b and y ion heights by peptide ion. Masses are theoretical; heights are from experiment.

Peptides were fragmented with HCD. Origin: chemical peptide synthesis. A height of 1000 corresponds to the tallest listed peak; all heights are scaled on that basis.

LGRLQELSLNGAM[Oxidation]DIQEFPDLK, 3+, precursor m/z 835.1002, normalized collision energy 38
147.113 / 276 [y1+]
171.113 / 135 [b2+]
260.197 / 731 [y2+]
327.214 / 101 [b3+]
375.224 / 86 [y3+]
440.298 / 63 [b4+]
472.277 / 1000 [y4+]
568.357 / 148 [b5+]
619.345 / 367 [y5+]
697.399 / 468 [b6+]
748.388 / 98 [y6+]
810.483 / 214 [b7+]
876.446 / 163 [y7+]
897.515 / 400 [b8+]
989.530 / 118 [y8+]
1010.599 / 205 [b9+]
1104.557 / 97 [y9+]

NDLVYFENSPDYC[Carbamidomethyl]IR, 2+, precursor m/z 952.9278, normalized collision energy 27
175.119 / 49 [y1+]
230.077 / 232 [b2+]
288.203 / 28 [y2+]
343.161 / 875 [b3+]
442.230 / 363 [b4+]
448.234 / 63 [y3+]
605.293 / 82 [b5+]
611.297 / 118 [y4+]
650.785 / 9 [y10++]
726.324 / 22 [y5+]
732.317 / 31 [y11++]
752.361 / 39 [b6+]
781.851 / 15 [y12++]
823.377 / 331 [y6+]
838.393 / 10 [y13++]
881.404 / 24 [b7+]
910.409 / 200 [y7+]
995.447 / 7 [b8+]
1024.452 / 308 [y8+]
1082.479 / 39 [b9+]
1153.494 / 419 [y9+]
1300.563 / 606 [y10+]
1463.626 / 1000 [y11+]
1562.694 / 198 [y12+]
1675.778 / 10 [y13+]

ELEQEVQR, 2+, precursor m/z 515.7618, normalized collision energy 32
175.119 / 447 [y1+]
243.134 / 293 [b2+]
303.178 / 768 [y2+]
330.177 / 52 [y5++]
372.177 / 37 [b3+]
394.698 / 25 [y6++]
402.246 / 666 [y3+]
451.241 / 17 [y7++]
500.235 / 11 [b4+]
531.289 / 896 [y4+]
629.278 / 13 [b5+]
659.347 / 896 [y5+]
728.346 / 4 [b6+]
788.390 / 1000 [y6+]
901.474 / 37 [y7+]

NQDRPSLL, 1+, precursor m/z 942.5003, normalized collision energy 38
243.109 / 716 [b2+]
245.186 / 242 [y2+]
358.136 / 290 [b3+]
429.271 / 534 [y4+]
514.237 / 1000 [b4+]
585.372 / 1000 [y5+]
811.406 / 249 [b7+]

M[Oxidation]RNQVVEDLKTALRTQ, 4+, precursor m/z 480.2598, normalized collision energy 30
147.076 / 33 [y1+]
209.597 / 19 [b3++]
248.124 / 29 [y2+]
273.626 / 259 [b4++]
304.144 / 12 [b2+]
323.160 / 75 [b5++]
372.695 / 7 [b6++]
404.225 / 63 [y3+]
409.248 / 83 [y7++]
418.187 / 117 [b3+]
425.242 / 22 [y11+++]
465.790 / 156 [y8++]
517.309 / 93 [y4+]
523.304 / 159 [y9++]
546.245 / 562 [b4+]
551.271 / 13 [b9++]
587.825 / 504 [y10++]
590.999 / 13 [y15+++]
637.359 / 1000 [y11++]
645.314 / 177 [b5+]
686.893 / 92 [y12++]
689.394 / 488 [y6+]
744.382 / 19 [b6+]
817.489 / 132 [y7+]
930.573 / 24 [y8+]
1045.600 / 33 [y9+]
1174.643 / 10 [y10+]

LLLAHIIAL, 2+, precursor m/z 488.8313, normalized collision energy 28
132.102 / 691 [y1+]
203.139 / 806 [y2+]
227.175 / 746 [b2+]
274.681 / 18 [b5++]
316.223 / 24 [y3+]
331.223 / 129 [b6++]
340.259 / 50 [b3+]
375.747 / 13 [y7++]
387.765 / 52 [b7++]
411.297 / 26 [b4+]
423.284 / 37 [b8++]
429.307 / 16 [y4+]
432.289 / 20 [y8++]
548.355 / 1000 [b5+]
566.366 / 108 [y5+]
637.403 / 125 [y6+]
661.440 / 863 [b6+]
750.487 / 605 [y7+]
774.524 / 526 [b7+]
845.561 / 397 [b8+]
863.571 / 162 [y8+]

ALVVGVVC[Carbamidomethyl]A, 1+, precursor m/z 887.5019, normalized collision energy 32
185.128 / 259 [b2+]
250.086 / 436 [y2+]
284.197 / 497 [b3+]
349.154 / 182 [y3+]
383.265 / 129 [b4+]
440.287 / 1000 [b5+]
448.222 / 11 [y4+]
505.244 / 20 [y5+]
539.355 / 486 [b6+]
604.312 / 36 [y6+]
638.424 / 37 [b7+]
703.381 / 4 [y7+]
798.454 / 3 [b8+]

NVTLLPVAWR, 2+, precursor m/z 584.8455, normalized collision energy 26
175.119 / 15 [y1+]
214.119 / 351 [b2+]
314.682 / 26 [y5++]
315.166 / 117 [b3+]
361.198 / 13 [y2+]
371.224 / 27 [y6++]
428.250 / 130 [b4+]
432.235 / 17 [y3+]
478.290 / 16 [y8++]
527.824 / 2 [y9++]
531.304 / 14 [y4+]
541.334 / 103 [b5+]
628.357 / 1000 [y5+]
638.387 / 2 [b6+]
741.441 / 367 [y6+]
854.525 / 263 [y7+]
955.572 / 913 [y8+]

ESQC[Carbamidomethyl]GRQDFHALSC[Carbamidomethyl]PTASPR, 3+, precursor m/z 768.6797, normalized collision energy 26
598.796 / 292 [y11++]
623.257 / 939 [b10++]
628.341 / 598 [y6+]
658.775 / 1000 [b11++]
672.330 / 858 [y12++]
715.318 / 717 [b12++]
758.833 / 265 [b13++]
788.372 / 315 [y7+]
838.849 / 304 [b14++]
875.404 / 941 [y8+]
961.379 / 714 [b8+]
988.488 / 599 [y9+]
1059.525 / 543 [y10+]
1108.448 / 238 [b9+]

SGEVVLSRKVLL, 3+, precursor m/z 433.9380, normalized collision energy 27
132.102 / 62 [y1+]
145.061 / 500 [b2+]
245.186 / 148 [y2+]
274.103 / 279 [b3+]
344.254 / 8 [y3+]
358.245 / 58 [y6++]
373.172 / 46 [b4+]
414.787 / 298 [y7++]
464.321 / 732 [y8++]
472.240 / 13 [b5+]
472.349 / 14 [y4+]
513.855 / 915 [y9++]
528.314 / 16 [b10++]
578.377 / 700 [y10++]
584.856 / 11 [b11++]
606.887 / 1000 [y11++]
628.450 / 26 [y5+]
715.482 / 205 [y6+]
828.567 / 309 [y7+]
927.635 / 147 [y8+]
1026.703 / 20 [y9+]

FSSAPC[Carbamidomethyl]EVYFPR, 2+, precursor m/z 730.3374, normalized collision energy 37
175.119 / 207 [y1+]
235.108 / 103 [b2+]
272.172 / 193 [y2+]
322.140 / 54 [b3+]
393.177 / 16 [b4+]
419.240 / 103 [y3+]
534.253 / 142 [y8++]
582.303 / 211 [y4+]
681.372 / 272 [y5+]
810.414 / 291 [y6+]
970.445 / 326 [y7+]
1067.498 / 1000 [y8+]
1138.535 / 71 [y9+]
1225.567 / 124 [y10+]
1312.599 / 64 [y11+]

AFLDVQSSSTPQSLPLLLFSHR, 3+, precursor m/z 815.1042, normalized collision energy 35
175.119 / 204 [y1+]
219.113 / 518 [b2+]
312.178 / 37 [y2+]
330.185 / 24 [y5++]
332.197 / 122 [b3+]
399.210 / 170 [y3+]
447.224 / 236 [b4+]
491.795 / 135 [y8++]
546.278 / 310 [y4+]
659.362 / 216 [y5+]
674.351 / 52 [b6+]
704.409 / 234 [y12++]
754.933 / 38 [y13++]
772.446 / 149 [y6+]
885.531 / 82 [y7+]
982.583 / 1000 [y8+]
1056.558 / 35 [y19++]
1095.667 / 79 [y9+]
1182.699 / 128 [y10+]
1407.811 / 325 [y12+]

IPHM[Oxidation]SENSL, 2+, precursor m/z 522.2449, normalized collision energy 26
110.071 / 19 [imm(H)]
132.102 / 810 [y1+]
211.144 / 73 [b2+]
219.134 / 1000 [y2+]
333.177 / 118 [y3+]
348.203 / 90 [b3+]
356.160 / 56 [b6++]
413.182 / 416 [b7++]
456.698 / 818 [b8++]
465.703 / 135 [y8++]
495.238 / 132 [b4+]
549.251 / 20 [y5+]
582.270 / 79 [b5+]
696.287 / 21 [y6+]
711.313 / 337 [b6+]
825.356 / 910 [b7+]
833.346 / 32 [y7+]
912.388 / 683 [b8+]
930.399 / 199 [y8+]

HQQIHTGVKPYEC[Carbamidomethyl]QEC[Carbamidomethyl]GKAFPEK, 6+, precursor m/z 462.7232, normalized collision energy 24
147.113 / 278 [y1+]
187.108 / 242 [y3++]
276.155 / 126 [y2+]
312.825 / 79 [y8+++]
322.667 / 130 [b5++]
373.208 / 842 [y3+]
388.719 / 315 [y7++]
401.701 / 85 [b7++]
430.563 / 151 [b11+++]
451.236 / 139 [b8++]
468.734 / 1000 [y8++]
473.577 / 401 [b12+++]
526.921 / 661 [b13+++]
533.255 / 650 [y9++]
569.607 / 160 [b14+++]
591.314 / 182 [y5+]
612.621 / 114 [b15+++]